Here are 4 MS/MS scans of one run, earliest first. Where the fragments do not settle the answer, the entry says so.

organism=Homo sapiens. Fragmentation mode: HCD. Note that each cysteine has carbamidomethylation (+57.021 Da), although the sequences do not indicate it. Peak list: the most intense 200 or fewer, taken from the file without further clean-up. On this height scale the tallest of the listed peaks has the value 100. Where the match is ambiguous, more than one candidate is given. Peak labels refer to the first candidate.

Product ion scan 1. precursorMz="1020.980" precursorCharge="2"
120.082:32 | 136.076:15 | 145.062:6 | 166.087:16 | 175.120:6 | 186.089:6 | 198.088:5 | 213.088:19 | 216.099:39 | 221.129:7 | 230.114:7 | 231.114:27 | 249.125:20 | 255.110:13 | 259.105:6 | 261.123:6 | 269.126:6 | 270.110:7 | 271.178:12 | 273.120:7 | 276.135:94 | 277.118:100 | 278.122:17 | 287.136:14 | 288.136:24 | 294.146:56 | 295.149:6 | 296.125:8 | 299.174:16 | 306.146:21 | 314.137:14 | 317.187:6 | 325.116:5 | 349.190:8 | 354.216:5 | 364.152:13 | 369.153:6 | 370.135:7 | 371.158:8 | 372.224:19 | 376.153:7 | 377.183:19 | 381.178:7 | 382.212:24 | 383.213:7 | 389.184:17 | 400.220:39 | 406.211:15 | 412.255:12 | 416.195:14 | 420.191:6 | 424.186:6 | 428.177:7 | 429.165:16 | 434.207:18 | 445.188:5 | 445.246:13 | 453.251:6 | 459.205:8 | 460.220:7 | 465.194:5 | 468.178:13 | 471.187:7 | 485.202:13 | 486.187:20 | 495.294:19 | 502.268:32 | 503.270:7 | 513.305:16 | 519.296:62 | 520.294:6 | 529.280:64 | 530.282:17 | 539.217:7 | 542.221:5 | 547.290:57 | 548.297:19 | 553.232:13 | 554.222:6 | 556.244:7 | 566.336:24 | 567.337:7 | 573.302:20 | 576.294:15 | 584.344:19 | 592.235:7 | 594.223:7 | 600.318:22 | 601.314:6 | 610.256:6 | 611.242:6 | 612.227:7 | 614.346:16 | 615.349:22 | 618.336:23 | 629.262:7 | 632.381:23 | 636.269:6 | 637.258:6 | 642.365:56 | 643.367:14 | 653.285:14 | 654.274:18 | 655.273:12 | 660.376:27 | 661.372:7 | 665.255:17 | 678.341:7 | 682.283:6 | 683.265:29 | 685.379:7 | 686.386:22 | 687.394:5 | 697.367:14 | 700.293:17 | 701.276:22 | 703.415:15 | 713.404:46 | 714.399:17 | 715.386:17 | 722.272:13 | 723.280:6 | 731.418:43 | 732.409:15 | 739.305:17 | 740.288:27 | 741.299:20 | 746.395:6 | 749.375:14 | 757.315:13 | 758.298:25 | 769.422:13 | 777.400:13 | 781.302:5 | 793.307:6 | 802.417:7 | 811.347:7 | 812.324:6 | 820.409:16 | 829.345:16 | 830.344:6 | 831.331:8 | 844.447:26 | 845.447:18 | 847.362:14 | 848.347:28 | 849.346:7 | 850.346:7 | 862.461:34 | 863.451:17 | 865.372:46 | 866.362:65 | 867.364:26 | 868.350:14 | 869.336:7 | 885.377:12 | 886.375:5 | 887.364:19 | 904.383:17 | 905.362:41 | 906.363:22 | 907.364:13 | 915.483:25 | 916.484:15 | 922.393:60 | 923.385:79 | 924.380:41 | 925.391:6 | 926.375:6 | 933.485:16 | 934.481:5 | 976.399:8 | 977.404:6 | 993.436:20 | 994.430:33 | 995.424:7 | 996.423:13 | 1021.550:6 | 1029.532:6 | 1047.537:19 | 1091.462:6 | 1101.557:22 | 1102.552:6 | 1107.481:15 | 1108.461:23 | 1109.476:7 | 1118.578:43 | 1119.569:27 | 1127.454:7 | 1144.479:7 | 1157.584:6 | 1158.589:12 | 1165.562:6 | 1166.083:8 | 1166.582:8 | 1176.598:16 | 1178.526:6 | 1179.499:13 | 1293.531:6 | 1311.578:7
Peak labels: y1+ +F = 166.087, y2+ +Q = 294.146, y3+ +S = 381.178, y6+ +TNG = 653.285, y8+ +PD = 865.372, y9+ +G = 922.393, y10+ +A = 993.436, y11+ +N = 1107.481, y12+ +A = 1178.526, b2+ +FT = 249.125, b3+ +G = 306.146, b4+ +A = 377.183, b5+ +G = 434.207, b6+ +I = 547.290, b7+ +L = 660.376, b8+ +A = 731.418, b9+ +M = 862.461, b10+ +A = 933.485, b11+ +N = 1047.537, b12+ +A = 1118.578, y2-H2O+ = 276.135, y2-NH3+ = 277.118, y3-NH3+ = 364.152, y4-H2O+ = 420.191, y6-NH3+ = 636.269, y8-H2O+ = 847.362, y8-NH3+ = 848.347, y9-H2O+ = 904.383, y9-NH3+ = 905.362, y10-NH3+ = 976.399, b2-H2O+ = 231.114, b3-H2O+ = 288.136, b5-H2O+ = 416.195, b6-H2O+ = 529.280, b7-H2O+ = 642.365, b8-H2O+ = 713.404, b9-H2O+ = 844.447, b10-H2O+ = 915.483, b11-H2O+ = 1029.532, b12-NH3+ = 1101.557, b13-H2O+ = 1157.584, a2+ = 221.129, a4+ = 349.190, a5+ = 406.211, a6+ = 519.296, a7+ = 632.381, a8+ = 703.415, int GS = 145.062, int AN = 186.089, int TN-H2O = 198.088, int PD = 213.088, int TN = 216.099, int TGA = 230.114, int TNG-H2O = 255.110, int NGS = 259.105, int GPD = 270.110, int TNG = 273.120, int TGAG = 287.136, int PDT-H2O = 296.125, int GAGI = 299.174, int PDT = 314.137, int GPDT = 371.158, int PDTN = 428.177, int PDTNG = 485.202, immonium F = 120.082, y2-NH3+ isotope = 278.122, y2+ isotope = 295.149, a6+ isotope = 520.294, b6-H2O+ isotope = 530.282, b6+ isotope = 548.297, b7-H2O+ isotope = 643.367, b9-H2O+ isotope = 845.447, y8-NH3+ isotope = 849.346, y8-NH3+ 2nd isotope = 850.346, y9-NH3+ isotope = 906.363, y9-NH3+ 2nd isotope = 907.364, b10-H2O+ isotope = 916.484, b10+ isotope = 934.481, y10-NH3+ isotope = 977.404, y10+ isotope = 994.430, b12-NH3+ isotope = 1102.552, b13-H2O+ isotope = 1158.589
Match: FTGAGILAMANAGPDTNGSQF picked at isotope +1
How sure: leaning, 75%
Competing matches: FTGAGILAMANAGPDTN(deam)GSQF, doubtful, 15%
Deamidation and a 13C precursor both add about 1 Da.
Protein's organism: Homo sapiens

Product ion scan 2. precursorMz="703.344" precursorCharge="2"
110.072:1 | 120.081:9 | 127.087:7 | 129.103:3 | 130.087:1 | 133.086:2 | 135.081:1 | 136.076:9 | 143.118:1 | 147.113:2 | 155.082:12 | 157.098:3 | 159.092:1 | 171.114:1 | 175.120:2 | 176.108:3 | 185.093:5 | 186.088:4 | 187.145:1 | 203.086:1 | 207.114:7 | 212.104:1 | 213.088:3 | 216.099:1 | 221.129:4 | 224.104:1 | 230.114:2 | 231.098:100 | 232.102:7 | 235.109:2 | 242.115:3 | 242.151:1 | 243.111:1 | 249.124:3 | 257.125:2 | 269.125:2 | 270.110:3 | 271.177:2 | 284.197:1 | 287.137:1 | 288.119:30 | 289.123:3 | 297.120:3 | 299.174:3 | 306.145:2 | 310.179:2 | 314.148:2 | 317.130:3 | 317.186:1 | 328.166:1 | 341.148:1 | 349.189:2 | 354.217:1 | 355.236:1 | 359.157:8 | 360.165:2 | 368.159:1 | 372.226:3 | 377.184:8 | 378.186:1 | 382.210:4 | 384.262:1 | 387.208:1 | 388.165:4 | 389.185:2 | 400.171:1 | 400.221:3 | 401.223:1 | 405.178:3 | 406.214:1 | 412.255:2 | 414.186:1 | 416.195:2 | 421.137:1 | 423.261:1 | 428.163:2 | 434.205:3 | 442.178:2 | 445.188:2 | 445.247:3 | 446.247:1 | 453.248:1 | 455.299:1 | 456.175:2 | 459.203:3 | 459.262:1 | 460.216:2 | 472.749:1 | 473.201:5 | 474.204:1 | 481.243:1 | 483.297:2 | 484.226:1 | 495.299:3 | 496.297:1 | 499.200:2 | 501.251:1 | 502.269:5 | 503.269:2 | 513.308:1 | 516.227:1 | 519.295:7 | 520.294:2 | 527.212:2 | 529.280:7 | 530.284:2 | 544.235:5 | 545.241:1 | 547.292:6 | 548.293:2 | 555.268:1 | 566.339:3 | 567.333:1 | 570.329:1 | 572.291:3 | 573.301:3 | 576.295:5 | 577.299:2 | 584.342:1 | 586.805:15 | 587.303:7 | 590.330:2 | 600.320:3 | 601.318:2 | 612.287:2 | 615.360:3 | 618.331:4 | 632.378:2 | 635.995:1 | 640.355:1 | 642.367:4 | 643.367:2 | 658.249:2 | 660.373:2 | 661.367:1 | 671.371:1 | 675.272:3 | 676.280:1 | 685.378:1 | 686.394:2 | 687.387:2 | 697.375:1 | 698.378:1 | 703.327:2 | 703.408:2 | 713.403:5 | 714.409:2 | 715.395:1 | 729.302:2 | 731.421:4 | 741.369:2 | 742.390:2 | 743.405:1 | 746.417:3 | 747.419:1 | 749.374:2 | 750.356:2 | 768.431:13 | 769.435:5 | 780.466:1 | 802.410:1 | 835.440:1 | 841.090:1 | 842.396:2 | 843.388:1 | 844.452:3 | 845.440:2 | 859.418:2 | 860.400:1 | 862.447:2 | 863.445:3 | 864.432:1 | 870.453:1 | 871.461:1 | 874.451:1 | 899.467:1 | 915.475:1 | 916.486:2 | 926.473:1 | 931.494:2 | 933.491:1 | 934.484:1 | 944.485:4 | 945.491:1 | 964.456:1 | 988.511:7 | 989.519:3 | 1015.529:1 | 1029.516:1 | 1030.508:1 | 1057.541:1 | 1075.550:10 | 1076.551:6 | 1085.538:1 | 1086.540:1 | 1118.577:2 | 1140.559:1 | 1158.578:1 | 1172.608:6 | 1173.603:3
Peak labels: y2+ +PD = 231.098, y3+ +G = 288.119, y4+ +A = 359.157, y5+ +N = 473.201, y6+ +A = 544.235, y7+ +M = 675.272, y11+ = 1029.516, b2+ +FT = 249.124, b3+ +G = 306.145, b4+ +A = 377.184, b5+ +G = 434.205, b6+ +I = 547.292, b7+ +L = 660.373, b8+ +A = 731.421, b9+ +M = 862.447, b10+ +A = 933.491, b12+ +NA = 1118.577, y2-H2O+ = 213.088, y3-H2O+ = 270.110, y4-H2O+ = 341.148, y5-NH3+ = 456.175, y6-NH3+ = 527.212, y7-NH3+ = 658.249, b5-H2O+ = 416.195, b6-H2O+ = 529.280, b7-H2O+ = 642.367, b8-H2O+ = 713.403, b9-H2O+ = 844.452, b10-H2O+ = 915.475, b11-NH3+ = 1030.508, b13-NH3+ = 1158.578, a2+ = 221.129, a4+ = 349.189, a6+ = 519.295, a7+ = 632.378, int GP-CO = 127.087, int GI-CO = 143.118, int GP = 155.082, int GI = 171.114, int AN = 186.088, int AM = 203.086, int TGA-H2O = 212.104, int TGA = 230.114, int AGI = 242.151, int NAG = 243.111, int ANA = 257.125, int GIL = 284.197, int TGAG = 287.137, int GAGI = 299.174, int ANAG = 314.148, int MAN = 317.130, int AGIL = 355.236, int LAMA = 387.208, int AMAN = 388.165, immonium F = 120.081, y2+ isotope = 232.102, y3+ isotope = 289.123, b4+ isotope = 378.186, y5+ isotope = 474.204, a6+ isotope = 520.294, b6-H2O+ isotope = 530.284, y6+ isotope = 545.241, b6+ isotope = 548.293, b7-H2O+ isotope = 643.367, y7+ isotope = 676.280, b8-H2O+ isotope = 714.409
Match: FTGAGILAMANAGPD
How sure: confident, 99%
Formula: C61H96N16O20S | Share of listed intensity explained: 52% | Protein's organism: Homo sapiens

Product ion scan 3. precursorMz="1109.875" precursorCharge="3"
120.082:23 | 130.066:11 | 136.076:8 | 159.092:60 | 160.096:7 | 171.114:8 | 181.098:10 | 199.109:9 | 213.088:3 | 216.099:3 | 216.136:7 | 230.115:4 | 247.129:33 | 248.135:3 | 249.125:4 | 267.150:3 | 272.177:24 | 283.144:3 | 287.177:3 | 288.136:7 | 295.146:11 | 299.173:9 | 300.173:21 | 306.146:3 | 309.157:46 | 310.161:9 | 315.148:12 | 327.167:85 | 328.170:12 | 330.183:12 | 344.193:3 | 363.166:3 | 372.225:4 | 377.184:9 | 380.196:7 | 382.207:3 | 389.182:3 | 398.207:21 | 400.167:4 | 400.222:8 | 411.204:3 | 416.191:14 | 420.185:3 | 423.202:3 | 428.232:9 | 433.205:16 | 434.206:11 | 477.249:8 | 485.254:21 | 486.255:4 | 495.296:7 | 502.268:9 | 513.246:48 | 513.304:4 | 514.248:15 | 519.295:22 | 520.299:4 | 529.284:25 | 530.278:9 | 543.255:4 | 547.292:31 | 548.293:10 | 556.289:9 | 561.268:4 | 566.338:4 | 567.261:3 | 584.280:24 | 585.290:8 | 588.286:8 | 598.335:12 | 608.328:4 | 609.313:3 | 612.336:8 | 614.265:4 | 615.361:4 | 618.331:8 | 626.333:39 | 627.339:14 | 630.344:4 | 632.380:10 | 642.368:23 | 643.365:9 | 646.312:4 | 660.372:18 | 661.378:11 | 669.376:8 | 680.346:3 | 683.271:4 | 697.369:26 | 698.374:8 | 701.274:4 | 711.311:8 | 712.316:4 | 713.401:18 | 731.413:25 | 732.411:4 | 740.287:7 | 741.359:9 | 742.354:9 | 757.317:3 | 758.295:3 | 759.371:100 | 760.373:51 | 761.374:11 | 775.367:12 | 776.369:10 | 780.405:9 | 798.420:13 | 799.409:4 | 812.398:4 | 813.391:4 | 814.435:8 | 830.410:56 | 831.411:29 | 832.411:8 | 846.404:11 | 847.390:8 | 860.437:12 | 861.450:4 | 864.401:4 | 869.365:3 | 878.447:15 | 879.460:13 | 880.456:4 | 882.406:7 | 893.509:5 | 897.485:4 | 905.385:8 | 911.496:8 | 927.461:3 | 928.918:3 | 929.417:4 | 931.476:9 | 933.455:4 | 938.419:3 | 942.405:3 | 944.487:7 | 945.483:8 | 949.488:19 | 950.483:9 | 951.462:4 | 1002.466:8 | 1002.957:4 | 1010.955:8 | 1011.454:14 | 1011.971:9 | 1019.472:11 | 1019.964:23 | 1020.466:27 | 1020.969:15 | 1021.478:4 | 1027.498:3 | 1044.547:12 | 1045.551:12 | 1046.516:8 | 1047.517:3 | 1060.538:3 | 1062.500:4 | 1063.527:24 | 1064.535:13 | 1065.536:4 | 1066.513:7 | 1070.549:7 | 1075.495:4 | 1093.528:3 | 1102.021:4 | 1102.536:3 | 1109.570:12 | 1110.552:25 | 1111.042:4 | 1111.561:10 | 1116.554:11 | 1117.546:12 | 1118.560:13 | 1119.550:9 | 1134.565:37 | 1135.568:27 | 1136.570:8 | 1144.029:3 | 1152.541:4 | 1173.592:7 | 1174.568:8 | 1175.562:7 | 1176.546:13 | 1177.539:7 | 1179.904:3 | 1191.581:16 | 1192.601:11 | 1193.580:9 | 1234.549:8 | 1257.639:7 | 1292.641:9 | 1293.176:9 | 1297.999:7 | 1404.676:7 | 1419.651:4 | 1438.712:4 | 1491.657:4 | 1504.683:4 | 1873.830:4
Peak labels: y2+ +LD = 247.129, y3+ +W = 433.205, y4+ +Q = 561.268, y6+ +PT = 759.371, y7+ +A = 830.410, y9+ +TL = 1044.547, b2+ +FT = 249.125, b3+ +G = 306.146, b4+ +A = 377.184, b6+ +GI = 547.292, b7+ +L = 660.372, b8+ +A = 731.413, b9+ +M(ox) = 878.447, b10+ +A = 949.488, b11+ +N = 1063.527, b12+ +A = 1134.565, b13+ +G = 1191.581, y4-H2O+ = 543.255, y6-H2O+ = 741.359, y7-H2O+ = 812.398, y7-NH3+ = 813.391, y9-NH3+ = 1027.498, b3-H2O+ = 288.136, b5-H2O+ = 416.191, b6-H2O+ = 529.284, b7-H2O+ = 642.368, b8-H2O+ = 713.401, b9-H2O+ = 860.437, b10-H2O+ = 931.476, b11-NH3+ = 1046.516, b12-H2O+ = 1116.554, b12-NH3+ = 1117.546, b13-H2O+ = 1173.592, b13-NH3+ = 1174.568, b20-NH3+ = 1873.830, a6+ = 519.295, a7+ = 632.380, int GI = 171.114, int PT-H2O = 181.098, int PT = 199.109, int PD = 213.088, int TN = 216.099, int TQ = 230.115, int FF-CO = 267.150, int WL-CO = 272.177, int FF = 295.146, int GAGI = 299.173, int WL = 300.173, int PTQ-H2O = 309.157, int QW = 315.148, int PTQ = 327.167, int SQF = 363.166, int APTQ = 398.207, int QFF = 423.202, int QWL = 428.232, int PTQW = 513.246, int PTQWL = 626.333, immonium F = 120.082, immonium W = 159.092, immonium W isotope = 160.096, y2+ isotope = 248.135, int PTQ-H2O isotope = 310.161, int PTQ isotope = 328.170, int PTQW isotope = 514.248, a6+ isotope = 520.299, b6+ isotope = 548.293, int PTQWL isotope = 627.339, b7+ isotope = 661.378, b8+ isotope = 732.411, y6+ isotope = 760.373, y6+ 2nd isotope = 761.374, y7+ isotope = 831.411, y7+ 2nd isotope = 832.411, y9+ isotope = 1045.551, b11-NH3+ isotope = 1047.517, b11+ isotope = 1064.535, b11+ 2nd isotope = 1065.536, b12+ isotope = 1135.568, b12+ 2nd isotope = 1136.570, b13-NH3+ isotope = 1175.562
Match: FTGAGILAM(ox)ANAGPDTNGSQFFVTLAPTQWLD
How sure: fairly confident, 90%
Formula: C150H223N37O47S | Share of listed intensity explained: 60% | Protein's organism: Homo sapiens

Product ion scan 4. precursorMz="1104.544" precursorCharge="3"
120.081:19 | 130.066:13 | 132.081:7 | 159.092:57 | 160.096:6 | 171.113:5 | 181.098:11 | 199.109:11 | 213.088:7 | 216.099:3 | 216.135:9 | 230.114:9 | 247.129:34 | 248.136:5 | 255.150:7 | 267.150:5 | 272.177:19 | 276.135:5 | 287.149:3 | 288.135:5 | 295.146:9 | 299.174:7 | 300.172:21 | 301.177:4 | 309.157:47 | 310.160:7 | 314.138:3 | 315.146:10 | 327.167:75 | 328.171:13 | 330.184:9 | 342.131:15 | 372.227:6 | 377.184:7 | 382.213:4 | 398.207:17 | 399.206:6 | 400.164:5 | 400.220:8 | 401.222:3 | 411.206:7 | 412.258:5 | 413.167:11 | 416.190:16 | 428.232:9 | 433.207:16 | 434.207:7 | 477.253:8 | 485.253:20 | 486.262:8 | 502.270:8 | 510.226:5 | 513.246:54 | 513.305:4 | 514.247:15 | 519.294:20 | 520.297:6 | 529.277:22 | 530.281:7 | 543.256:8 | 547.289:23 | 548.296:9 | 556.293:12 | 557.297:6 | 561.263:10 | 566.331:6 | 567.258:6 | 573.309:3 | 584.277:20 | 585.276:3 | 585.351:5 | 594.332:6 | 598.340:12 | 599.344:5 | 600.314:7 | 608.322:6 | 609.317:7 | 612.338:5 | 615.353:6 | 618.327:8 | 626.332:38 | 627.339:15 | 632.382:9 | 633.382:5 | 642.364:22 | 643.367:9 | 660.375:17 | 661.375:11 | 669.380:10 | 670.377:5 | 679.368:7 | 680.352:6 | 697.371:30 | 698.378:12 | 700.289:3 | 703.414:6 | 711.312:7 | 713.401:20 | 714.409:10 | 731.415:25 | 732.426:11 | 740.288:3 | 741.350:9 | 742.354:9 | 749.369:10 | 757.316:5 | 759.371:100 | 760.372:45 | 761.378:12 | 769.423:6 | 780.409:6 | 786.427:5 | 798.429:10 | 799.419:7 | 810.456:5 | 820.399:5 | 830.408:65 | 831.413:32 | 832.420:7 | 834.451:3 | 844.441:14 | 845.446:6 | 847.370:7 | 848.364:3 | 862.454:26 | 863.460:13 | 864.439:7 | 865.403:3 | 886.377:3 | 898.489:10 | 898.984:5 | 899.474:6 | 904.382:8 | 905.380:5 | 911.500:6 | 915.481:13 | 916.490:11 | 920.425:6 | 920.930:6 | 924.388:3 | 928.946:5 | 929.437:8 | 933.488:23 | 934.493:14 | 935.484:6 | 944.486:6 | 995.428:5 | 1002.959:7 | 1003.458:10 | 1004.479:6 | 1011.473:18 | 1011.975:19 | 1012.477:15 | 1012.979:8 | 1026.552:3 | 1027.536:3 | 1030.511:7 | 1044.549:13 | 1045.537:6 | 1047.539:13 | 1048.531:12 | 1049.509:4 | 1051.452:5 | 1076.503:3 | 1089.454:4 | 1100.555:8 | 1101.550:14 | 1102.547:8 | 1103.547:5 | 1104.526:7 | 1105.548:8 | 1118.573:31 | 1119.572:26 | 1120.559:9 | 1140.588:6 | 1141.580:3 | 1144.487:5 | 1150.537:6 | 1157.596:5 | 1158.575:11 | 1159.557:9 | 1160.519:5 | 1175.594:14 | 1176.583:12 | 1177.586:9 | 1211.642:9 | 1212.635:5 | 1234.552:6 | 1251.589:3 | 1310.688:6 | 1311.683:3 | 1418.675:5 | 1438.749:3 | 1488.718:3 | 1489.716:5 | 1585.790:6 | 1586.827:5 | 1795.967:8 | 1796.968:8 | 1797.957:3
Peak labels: y2+ +LD = 247.129, y3+ +W = 433.207, y6+ +PTQ = 759.371, y7+ +A = 830.408, y9+ +TL = 1044.549, b4+ = 377.184, b6+ +GI = 547.289, b7+ +L = 660.375, b8+ +A = 731.415, b9+ +M = 862.454, b10+ +A = 933.488, b11+ +N = 1047.539, b12+ +A = 1118.573, b13+ +G = 1175.594, b16+ +PDT = 1488.718, y4-H2O+ = 543.256, b3-H2O+ = 288.135, b5-H2O+ = 416.190, b6-H2O+ = 529.277, b7-H2O+ = 642.364, b8-H2O+ = 713.401, b9-H2O+ = 844.441, b10-H2O+ = 915.481, b11-NH3+ = 1030.511, b12-H2O+ = 1100.555, b12-NH3+ = 1101.550, b13-NH3+ = 1158.575, a6+ = 519.294, a7+ = 632.382, a8+ = 703.414, int GI = 171.113, int PT-H2O = 181.098, int PT = 199.109, int PD = 213.088, int TN = 216.099, int TQ = 230.114, int FF-CO = 267.150, int WL-CO = 272.177, int QF = 276.135, int QW-CO = 287.149, int FF = 295.146, int GAGI = 299.174, int WL = 300.172, int PTQ-H2O = 309.157, int PDT = 314.138, int QW = 315.146, int PTQ = 327.167, int APTQ = 398.207, int QWL = 428.232, int PTQW = 513.246, int PTQWL = 626.332, immonium F = 120.081, immonium W = 159.092, immonium W isotope = 160.096, int WL isotope = 301.177, int PTQ-H2O isotope = 310.160, int PTQ isotope = 328.171, int APTQ isotope = 399.206, y3+ isotope = 434.207, int PTQW isotope = 514.247, a6+ isotope = 520.297, b6-H2O+ isotope = 530.281, b6+ isotope = 548.296, int PTQWL isotope = 627.339, a7+ isotope = 633.382, b7-H2O+ isotope = 643.367, b7+ isotope = 661.375, b8-H2O+ isotope = 714.409, y6+ isotope = 760.372, y6+ 2nd isotope = 761.378, y7+ isotope = 831.413, y7+ 2nd isotope = 832.420, b9-H2O+ isotope = 845.446, b9+ isotope = 863.460, b10-H2O+ isotope = 916.490, b10+ isotope = 934.493, b12-NH3+ isotope = 1102.547, b12-NH3+ 2nd isotope = 1103.547, b12+ isotope = 1119.572
Match: FTGAGILAMANAGPDTNGSQFFVTLAPTQWLD
How sure: fairly confident, 90%
Formula: C150H223N37O46S | Share of listed intensity explained: 61% | Protein's organism: Homo sapiens